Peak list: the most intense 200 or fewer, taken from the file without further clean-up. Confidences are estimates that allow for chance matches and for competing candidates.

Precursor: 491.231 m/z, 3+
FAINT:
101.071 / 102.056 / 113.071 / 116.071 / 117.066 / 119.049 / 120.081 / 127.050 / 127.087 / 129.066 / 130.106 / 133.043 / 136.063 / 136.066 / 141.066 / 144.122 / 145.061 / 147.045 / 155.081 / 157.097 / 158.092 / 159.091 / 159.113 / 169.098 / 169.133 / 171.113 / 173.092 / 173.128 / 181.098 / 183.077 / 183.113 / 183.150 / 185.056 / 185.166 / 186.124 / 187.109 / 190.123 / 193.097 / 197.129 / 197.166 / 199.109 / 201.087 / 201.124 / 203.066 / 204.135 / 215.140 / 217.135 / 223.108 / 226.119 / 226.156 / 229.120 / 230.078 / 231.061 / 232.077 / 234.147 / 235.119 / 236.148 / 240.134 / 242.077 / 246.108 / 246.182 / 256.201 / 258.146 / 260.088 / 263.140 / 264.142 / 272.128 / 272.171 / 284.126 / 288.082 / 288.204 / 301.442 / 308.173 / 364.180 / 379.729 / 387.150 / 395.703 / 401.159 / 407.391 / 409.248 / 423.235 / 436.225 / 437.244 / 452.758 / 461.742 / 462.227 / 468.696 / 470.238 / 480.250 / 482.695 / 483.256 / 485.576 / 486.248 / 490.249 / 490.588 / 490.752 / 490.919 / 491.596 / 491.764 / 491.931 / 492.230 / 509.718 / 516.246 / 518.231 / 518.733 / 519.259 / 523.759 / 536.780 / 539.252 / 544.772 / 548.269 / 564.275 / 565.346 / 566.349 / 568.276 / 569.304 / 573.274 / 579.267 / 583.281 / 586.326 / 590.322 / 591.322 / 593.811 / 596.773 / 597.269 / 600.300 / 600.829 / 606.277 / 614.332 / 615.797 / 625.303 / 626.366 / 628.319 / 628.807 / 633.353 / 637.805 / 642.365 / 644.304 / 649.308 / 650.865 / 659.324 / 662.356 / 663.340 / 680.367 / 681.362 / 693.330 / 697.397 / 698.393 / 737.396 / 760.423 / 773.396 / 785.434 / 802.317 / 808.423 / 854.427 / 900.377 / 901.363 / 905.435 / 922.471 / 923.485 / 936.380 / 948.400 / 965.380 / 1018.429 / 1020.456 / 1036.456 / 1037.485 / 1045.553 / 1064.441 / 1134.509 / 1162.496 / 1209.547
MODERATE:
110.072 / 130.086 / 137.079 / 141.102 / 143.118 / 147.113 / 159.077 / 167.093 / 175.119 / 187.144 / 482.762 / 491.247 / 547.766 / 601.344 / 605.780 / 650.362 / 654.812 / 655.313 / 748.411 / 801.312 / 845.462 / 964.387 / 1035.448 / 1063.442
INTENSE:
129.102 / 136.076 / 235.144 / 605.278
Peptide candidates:
* YVDD[Carbamidomethyl]NQDRYVK, 0.55
* YVD[Carbamidomethyl]DNQDRYVK, 0.35
Assigned peaks, taking the likeliest candidate: imm Q = 101.07; y1-H2O = 129.10; y1-NH3 = 130.09; y1-H2O M+1 = 130.11; imm Y = 136.08; imm Y M+1 = 137.08; y1 = 147.11; a2 = 235.14; a2 M+1 = 236.15; y2 = 246.18; int(DD[Carbamidomethyl]-CO) = 260.09; b2 = 263.14; b2 M+1 = 264.14; int(DD[Carbamidomethyl]) = 288.08; int(VDD[Carbamidomethyl]) = 387.15; y3 = 409.25; y7^2+ = 461.74; y8-NH3^2+ = 539.25; y8^2+ = 547.77; y8^2+ M+1 = 548.27; y4 = 565.35; y4 M+1 = 566.35; y9-NH3^2+ = 596.77; y9^2+ = 605.28; y9^2+ M+1 = 605.78; y9^2+ M+2 = 606.28; y10^2+ = 654.81; y10^2+ M+1 = 655.31; y5-H2O = 662.36; y5-NH3 = 663.34; y5 = 680.37; y6 = 808.42; y7-NH3 = 905.44; y7 = 922.47; a8 = 1035.45; a8 M+1 = 1036.46; b8 = 1063.44; b8 M+1 = 1064.44; y9 = 1209.55

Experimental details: Sampled organism(s): Equus caballus. Conditions of this sample: material: embryo (conceptus). Proteins were subjected to digestion with trypsin. Recorded with HCD fragmentation (instrument: Q Exactive HF).